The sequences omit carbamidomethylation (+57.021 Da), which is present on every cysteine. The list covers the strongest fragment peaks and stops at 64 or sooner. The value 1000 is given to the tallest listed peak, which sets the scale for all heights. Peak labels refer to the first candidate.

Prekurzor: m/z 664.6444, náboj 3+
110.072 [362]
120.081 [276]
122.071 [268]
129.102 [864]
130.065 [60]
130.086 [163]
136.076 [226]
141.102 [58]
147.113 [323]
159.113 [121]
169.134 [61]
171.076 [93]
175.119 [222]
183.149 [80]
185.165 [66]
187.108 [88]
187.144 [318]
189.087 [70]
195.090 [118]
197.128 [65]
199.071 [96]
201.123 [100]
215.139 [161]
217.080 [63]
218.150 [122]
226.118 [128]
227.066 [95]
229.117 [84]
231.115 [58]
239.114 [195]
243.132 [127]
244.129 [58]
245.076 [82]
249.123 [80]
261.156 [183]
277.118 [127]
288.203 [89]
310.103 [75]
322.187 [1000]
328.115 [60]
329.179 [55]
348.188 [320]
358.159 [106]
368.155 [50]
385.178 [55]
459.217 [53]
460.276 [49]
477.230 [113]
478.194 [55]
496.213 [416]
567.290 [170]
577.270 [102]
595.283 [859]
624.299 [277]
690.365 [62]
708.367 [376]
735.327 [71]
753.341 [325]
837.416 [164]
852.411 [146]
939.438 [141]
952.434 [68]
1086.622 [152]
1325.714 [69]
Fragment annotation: 129.102 (y1-H2O); 595.283 (b5); 496.213 (b4); 708.367 (b6); 110.072 (immonium H); 753.341 (y6); 147.113 (y1); 348.188 (y3); 624.299 (y5); 120.081 (immonium F); 239.114 (b2); 261.156 (y2); 567.290 (a5); 837.416 (b7); 130.086 (y1-NH3); 215.139 (internal-IE-CO); 852.411 (y7); 939.438 (y8); 277.118 (internal-EF); 243.132 (internal-IE); 159.113 (internal-SV-CO); 477.230 (y4); 358.159 (internal-IED); 577.270 (b5-H2O); 201.123 (internal-VE-CO); 199.071 (internal-DT-H2O); 227.066 (internal-ED-H2O); 171.076 (internal-TS-H2O); 187.108 (internal-SV); 229.117 (internal-VE); 245.076 (internal-ED); 249.123 (internal-EF-CO); 735.327 (y6-H2O); 189.087 (internal-TS); 952.434 (b8); 217.080 (internal-DT); 244.129 (y2-NH3); 478.194 (internal-FESN); 459.217 (y4-H2O); 368.155 (b3)
Sequence: HTEQVIEDTSVEFESNK, secure
Modified residues: none | Theoretical neutral mass: 1990.9120 Da | Matched intensity: 68% | Backbone bonds with an ion: 15 of 16 | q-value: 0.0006 | Precursor neutral mass: 1990.911 Da | Residues the ladder does not order: H1-T2

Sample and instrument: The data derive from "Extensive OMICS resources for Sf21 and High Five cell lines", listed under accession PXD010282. The study's record names Spodoptera frugiperda and Trichoplusia ni. Sample conditions: strain: Sf21; material: cells; extract: tryptic peptides, high pH reversed-phase prefractionated; method: MaxQuant Andromeda peak list, HCD FTMS. The digestion used trypsin. Peaks come from MaxQuant's processed lists, in which most multiply charged fragments are given as 1+.